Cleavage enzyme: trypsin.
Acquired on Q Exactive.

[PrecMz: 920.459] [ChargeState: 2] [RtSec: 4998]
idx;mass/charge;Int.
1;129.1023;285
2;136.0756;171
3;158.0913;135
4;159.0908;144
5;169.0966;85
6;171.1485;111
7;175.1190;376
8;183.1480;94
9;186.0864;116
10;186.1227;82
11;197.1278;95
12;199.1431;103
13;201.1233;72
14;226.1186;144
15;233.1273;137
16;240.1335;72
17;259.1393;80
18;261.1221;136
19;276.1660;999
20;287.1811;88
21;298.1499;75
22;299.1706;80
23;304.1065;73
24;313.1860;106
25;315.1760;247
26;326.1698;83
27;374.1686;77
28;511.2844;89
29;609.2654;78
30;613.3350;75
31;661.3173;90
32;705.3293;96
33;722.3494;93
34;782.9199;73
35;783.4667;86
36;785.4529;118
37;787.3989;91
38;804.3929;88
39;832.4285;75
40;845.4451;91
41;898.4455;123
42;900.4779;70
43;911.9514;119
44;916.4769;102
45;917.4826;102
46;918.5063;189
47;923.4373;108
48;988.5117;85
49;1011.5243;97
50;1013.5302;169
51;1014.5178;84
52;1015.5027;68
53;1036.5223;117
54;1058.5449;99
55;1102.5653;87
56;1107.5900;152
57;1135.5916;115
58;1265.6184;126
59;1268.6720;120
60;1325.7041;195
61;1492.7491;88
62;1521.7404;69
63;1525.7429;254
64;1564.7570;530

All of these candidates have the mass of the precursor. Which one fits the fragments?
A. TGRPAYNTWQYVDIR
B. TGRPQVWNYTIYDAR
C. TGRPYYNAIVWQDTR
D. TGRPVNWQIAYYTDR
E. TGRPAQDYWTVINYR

TGRPYYNAIVWQDTR, labeled C.

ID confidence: 99%
Marked peaks:
ion	m/z
y2	276.1660
b13	1564.7570
y1	175.1190
y12	1525.7429
b3	315.1760
imm Y	136.0756
a10	1107.5900
imm W	159.0908
internal-PY-CO	233.1273
internal-PY	261.1221
y1-NH3	158.0913
y10	1265.6184
prec-NH3²⁺	911.9514
b9	1036.5223
internal-NA	186.0864
b10	1135.5916
b8	923.4373
y7	917.4826
y5	705.3293
internal-PYYNAI	722.3494
y6	804.3929
a3	287.1811
y9	1102.5653
y8	988.5117
y2-NH3	259.1393
internal-NAI	299.1706
internal-PYYNA	609.2654
y3-NH3	374.1686
b3-NH3	298.1499
y13-H2O²⁺	832.4285